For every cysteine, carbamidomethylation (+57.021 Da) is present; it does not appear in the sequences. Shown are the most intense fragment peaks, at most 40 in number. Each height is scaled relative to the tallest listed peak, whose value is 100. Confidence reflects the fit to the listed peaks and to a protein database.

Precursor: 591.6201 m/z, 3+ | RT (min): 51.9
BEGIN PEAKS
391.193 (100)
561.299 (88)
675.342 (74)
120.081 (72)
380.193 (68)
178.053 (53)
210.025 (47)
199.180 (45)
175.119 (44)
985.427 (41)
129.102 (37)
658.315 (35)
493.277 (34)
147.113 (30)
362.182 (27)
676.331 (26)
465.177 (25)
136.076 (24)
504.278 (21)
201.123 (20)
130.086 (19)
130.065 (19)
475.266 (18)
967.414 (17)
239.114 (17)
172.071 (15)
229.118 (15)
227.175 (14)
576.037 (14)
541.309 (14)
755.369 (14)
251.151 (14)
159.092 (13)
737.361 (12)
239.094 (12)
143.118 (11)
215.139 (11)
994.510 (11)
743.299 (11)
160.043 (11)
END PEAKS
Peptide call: ELHIFDN[Deamidated]DLNGISER
Confidence: 0.95
Mods: deamidation on N7; Monoisotopic mass: 1771.8377 Da; Explained intensity: 62%; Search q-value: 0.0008; Order not shown by the fragments: E1-H3, F5-D6, N7-D8, S13-E14
Peak identities: immonium F (120.08); internal NG (172.07); y1 (175.12); internal IS (201.12); a2 (215.14); internal DL (229.12); internal LH (251.15); b3-18 (362.18); b3 (380.19); y3 (391.19); b4-18 (475.27); b4 (493.28); y4 (504.28); y5 (561.30); y6-17 (658.32); y6 (675.34); b6-18 (737.36); b6 (755.37); b8-18 (967.41); b8 (985.43)

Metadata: The sample was obtained from Homo sapiens. Cleavage enzyme: trypsin. The instrument in this experiment was Q Exactive HF; ions were fragmented by HCD.